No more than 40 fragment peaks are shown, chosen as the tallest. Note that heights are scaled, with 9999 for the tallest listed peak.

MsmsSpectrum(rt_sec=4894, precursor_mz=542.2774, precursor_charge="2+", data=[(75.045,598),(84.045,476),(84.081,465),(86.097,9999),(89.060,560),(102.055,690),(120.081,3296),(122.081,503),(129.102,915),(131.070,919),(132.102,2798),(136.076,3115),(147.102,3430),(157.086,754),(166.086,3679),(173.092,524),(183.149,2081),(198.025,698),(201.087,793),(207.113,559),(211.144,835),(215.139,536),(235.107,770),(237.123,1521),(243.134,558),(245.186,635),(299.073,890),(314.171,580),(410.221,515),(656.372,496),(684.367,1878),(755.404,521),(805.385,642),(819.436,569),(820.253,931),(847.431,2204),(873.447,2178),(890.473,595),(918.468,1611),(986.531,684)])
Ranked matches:
- GERDLIYAF 0.55
- GREDLLYAF 0.30
Peaks accounted for (top candidate):
84.05: immonium E-H2O
86.10: immonium L/I
102.06: immonium E
120.08: immonium F
136.08: immonium Y
166.09: y1
207.11: internal YA-CO
235.11: internal YA
237.12: y2
656.37: a6
684.37: b6
819.44: a7
847.43: b7
890.47: a8
918.47: b8

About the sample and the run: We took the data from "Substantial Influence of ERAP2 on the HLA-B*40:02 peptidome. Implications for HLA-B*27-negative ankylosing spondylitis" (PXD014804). Source organism: Homo sapiens. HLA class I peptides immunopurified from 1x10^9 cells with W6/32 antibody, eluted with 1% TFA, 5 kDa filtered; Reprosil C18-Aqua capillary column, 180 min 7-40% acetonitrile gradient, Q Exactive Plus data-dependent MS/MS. Sample conditions: strain: HMy2.C1R transfected with HLA-B*40:02; material: B lymphoblastoid cells; extract: HLA class I-bound peptides (W6/32 immunoaffinity, acid elution). The samples were not digested with a protease. Fragmentation used: HCD.